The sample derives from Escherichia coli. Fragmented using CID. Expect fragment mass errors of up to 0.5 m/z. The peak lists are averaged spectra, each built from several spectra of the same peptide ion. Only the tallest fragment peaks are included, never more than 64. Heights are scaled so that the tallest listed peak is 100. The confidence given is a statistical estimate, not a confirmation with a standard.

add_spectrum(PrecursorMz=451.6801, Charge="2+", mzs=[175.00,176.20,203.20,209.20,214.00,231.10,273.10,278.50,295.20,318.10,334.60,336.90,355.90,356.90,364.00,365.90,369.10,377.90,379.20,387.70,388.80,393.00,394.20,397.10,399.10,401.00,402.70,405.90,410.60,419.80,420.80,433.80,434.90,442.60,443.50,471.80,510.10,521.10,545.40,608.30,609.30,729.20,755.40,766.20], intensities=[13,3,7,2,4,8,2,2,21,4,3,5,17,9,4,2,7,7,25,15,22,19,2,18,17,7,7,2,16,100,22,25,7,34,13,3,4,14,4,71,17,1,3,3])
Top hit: M(ox)M(ox)SQAM(ox)R (near certain)
Formula: C32H59N11O13S3
Protein's organism: Escherichia coli
Order taken from the database: A5-M6
Ion assignments:
- y5, 608.30
- precursor-H2O²⁺, 442.60
- b2, 295.20
- y3, 393.00
- y5 M+1, 609.30
- y4, 521.10
- y1, 175.00
- b3-H2O, 364.00
- b4, 510.10
- y6, 755.40